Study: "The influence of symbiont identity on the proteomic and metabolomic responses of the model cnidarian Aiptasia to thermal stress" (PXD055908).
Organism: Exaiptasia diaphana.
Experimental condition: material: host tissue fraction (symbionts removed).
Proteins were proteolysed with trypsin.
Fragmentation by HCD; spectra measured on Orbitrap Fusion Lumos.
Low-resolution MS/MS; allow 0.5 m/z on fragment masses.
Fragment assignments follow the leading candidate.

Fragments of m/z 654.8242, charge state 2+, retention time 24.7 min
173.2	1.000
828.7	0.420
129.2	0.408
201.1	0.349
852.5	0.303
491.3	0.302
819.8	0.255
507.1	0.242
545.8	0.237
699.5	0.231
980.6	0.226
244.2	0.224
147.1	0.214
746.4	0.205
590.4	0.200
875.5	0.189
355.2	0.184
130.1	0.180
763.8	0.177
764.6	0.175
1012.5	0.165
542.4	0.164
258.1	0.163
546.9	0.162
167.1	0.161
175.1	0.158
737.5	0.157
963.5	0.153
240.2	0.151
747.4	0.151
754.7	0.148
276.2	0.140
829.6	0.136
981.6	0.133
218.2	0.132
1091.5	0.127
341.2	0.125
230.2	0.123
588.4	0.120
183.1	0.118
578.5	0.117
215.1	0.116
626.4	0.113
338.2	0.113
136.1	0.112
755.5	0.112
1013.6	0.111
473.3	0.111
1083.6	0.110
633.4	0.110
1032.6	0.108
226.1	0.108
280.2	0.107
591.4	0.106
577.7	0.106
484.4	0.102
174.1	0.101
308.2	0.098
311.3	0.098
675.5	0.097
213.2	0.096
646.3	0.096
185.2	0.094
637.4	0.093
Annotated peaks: y1 +K at 147.1, y2 +E at 276.2, y5 +GSA at 491.3, y6 +V at 590.4, y7 +F at 737.5, y8 +D at 852.5, y9 +Q at 980.6, b2 +VT at 201.1, b8 at 875.5, y1-H2O at 129.2, y5-H2O at 473.3, y9-NH3 at 963.5, y10-NH3 at 1091.5, b2-H2O at 183.1, b3-H2O at 311.3, a2 at 173.2, y9 M+1 at 981.6
Match: VTQQDFVGSAEK
Est. probability: 99%
Modified residues: none; Formula: C56H89N15O21; Calculated monoisotopic mass: 1307.6357 Da; Matched intensity: 38%; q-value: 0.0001; From protein: Prominin-1-A-like (A0A913YTY5); Residues: 341-352; Protein's organism: Exaiptasia diaphana; Measured neutral mass: 1307.634 Da; Residues the ladder does not order: V1-T2, S9-A10